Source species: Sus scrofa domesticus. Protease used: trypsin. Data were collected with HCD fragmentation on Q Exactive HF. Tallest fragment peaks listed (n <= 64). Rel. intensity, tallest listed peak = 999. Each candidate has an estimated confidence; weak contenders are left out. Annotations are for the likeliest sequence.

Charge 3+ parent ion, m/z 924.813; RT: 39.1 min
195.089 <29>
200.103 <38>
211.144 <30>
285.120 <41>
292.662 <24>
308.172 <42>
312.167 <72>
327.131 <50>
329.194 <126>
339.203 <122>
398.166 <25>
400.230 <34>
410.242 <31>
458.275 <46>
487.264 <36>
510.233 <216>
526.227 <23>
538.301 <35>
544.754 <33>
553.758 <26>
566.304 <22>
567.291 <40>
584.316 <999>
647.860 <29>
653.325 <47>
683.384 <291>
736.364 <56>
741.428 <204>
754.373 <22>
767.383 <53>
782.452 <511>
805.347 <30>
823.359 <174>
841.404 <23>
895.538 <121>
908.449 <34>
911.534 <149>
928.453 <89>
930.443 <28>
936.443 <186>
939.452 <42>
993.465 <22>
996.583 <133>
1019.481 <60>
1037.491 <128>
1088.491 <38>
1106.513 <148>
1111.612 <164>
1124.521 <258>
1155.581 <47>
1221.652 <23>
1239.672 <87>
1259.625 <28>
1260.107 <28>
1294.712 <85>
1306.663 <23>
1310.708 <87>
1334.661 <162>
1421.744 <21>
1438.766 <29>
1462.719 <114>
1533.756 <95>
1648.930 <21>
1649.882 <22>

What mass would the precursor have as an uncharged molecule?
A neutral mass of 2771.417 Da follows from (m/z − 1.00728) × 3.

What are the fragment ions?
584.316: y6 | 782.452: y8 | 683.384: y7 | 1124.521: b11 | 510.233: b5 | 936.443: b9 | 823.359: b8 | 1111.612: y11 | 1334.661: b13 | 1106.513: b11-18 | 996.583: y10 | 1037.491: b10 | 329.194: y3 | 339.203: internal-PIQ | 895.538: y9 | 1462.719: b14 | 1533.756: b15 | 1310.708: y13 | 1239.672: y12 | 312.167: y3-17 | 1019.481: b10-18 | 767.383: b15^2 | 653.325: internal-PIQAQD | 939.452: b18^2 | 308.172: b3 | 567.291: y6-17 | 200.103: internal-QA | 487.264: y5 | 538.301: internal-PIQAQ | 908.449: a9 | 400.230: y4 | 410.242: internal-PIQA | 211.144: internal-PI | 805.347: b8-18 | 195.089: b2 | 1438.766: y14 | 930.443: b18-18^2 | 553.758: b11-18^2 | 292.662: y6^2 | 1221.652: y12-18 | 1306.663: a13 | 566.304: y6-18 | 1421.744: y14-17

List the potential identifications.
1. HGLSDPSEITSPIQAQDTIVVPSAPGR	very strong, 99%

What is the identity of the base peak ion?
The peak at m/z 584.316 is the ion y6, which here means the last 6 residues (PSAPGR), charge 1+.

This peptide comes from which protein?
Myomesin 2 (MYOM2, A0A8D1E6J6), residues 613 to 639; the same sequence is also encoded elsewhere (other genes: 2).

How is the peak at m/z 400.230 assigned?
The m/z 400.230 peak is y4, meaning the last 4 residues (APGR), charge 1+.

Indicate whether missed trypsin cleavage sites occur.
It has none.